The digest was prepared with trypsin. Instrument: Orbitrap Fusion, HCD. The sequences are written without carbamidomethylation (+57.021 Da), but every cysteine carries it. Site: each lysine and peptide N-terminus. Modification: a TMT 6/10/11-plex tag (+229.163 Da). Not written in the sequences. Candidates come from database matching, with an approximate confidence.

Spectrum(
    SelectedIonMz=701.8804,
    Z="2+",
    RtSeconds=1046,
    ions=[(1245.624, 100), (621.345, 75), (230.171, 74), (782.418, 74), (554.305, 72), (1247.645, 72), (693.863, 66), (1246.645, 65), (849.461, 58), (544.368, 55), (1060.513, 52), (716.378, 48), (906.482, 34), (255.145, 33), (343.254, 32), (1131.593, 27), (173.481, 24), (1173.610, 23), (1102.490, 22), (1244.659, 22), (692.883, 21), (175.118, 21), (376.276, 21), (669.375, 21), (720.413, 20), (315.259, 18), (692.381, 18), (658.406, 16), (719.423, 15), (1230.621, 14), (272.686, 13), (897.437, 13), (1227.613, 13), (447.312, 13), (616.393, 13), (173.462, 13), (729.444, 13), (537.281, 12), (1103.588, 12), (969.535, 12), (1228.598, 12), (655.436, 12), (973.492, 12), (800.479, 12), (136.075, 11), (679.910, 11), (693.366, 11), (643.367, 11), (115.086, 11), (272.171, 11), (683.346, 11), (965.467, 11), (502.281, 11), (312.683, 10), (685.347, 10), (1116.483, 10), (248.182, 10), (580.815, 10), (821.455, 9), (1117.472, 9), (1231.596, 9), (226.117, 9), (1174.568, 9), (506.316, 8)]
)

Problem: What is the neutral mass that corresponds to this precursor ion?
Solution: First m/z − 1.00728, then × 2: 1401.746 Da.

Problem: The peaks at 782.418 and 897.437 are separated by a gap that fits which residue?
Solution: A gap of 115.019 fits aspartate (D), residue mass 115.027.

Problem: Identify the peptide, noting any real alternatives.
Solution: LYDVEGPQPR (0.99)

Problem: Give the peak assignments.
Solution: 175.118 y(1); 272.171 y(2); 554.305 y(5); 683.346 y(6); 782.418 y(7); 897.437 y(8); 1060.513 y(9); 343.254 b(1); 506.316 b(2); 621.345 b(3); 720.413 b(4); 849.461 b(5); 906.482 b(6); 1131.593 b(8); 255.145 y(2)-17; 537.281 y(5)-17; 315.259 a(1); 1103.588 a(8); 692.883 parent-18^2; 693.366 parent-17^2; 136.075 Y immonium; 230.171 intact tag